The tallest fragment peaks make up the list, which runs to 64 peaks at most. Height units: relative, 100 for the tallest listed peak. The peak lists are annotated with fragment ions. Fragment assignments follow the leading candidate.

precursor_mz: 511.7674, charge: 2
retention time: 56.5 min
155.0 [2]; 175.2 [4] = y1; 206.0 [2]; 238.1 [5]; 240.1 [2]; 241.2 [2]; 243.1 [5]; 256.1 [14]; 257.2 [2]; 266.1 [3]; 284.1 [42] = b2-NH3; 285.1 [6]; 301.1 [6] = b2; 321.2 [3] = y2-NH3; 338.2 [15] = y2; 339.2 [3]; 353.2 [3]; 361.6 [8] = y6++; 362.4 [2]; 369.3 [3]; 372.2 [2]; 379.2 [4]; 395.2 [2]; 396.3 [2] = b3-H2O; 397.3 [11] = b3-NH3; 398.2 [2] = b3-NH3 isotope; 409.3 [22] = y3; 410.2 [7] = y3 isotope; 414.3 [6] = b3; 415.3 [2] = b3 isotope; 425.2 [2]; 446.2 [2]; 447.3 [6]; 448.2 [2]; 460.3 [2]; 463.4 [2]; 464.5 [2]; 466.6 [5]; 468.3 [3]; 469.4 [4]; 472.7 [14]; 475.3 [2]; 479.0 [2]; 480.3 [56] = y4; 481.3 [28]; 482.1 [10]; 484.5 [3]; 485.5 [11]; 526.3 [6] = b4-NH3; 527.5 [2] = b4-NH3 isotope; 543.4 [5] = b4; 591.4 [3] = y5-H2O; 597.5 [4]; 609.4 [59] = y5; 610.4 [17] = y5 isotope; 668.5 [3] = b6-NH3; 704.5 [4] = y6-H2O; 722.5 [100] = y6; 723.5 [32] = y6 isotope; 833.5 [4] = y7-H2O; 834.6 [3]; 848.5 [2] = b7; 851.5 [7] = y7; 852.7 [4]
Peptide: K(carb)ELEAAYR
Chance of being right: 65%
Close rivals: (carb)-KELEAAYR (25%)
Localization is not certain.
Observed mass: 1021.520 Da

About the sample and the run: The study covers Triticum aestivum and [Pennisetum] glaucum subsp. monodii. Sample conditions: extract: total protein, SDS-PAGE pre-fractionated, in-gel tryptic digest. Proteolytic enzyme: trypsin. Acquired on LTQ Orbitrap Elite with CID. Expect fragment mass errors of up to 0.5 m/z.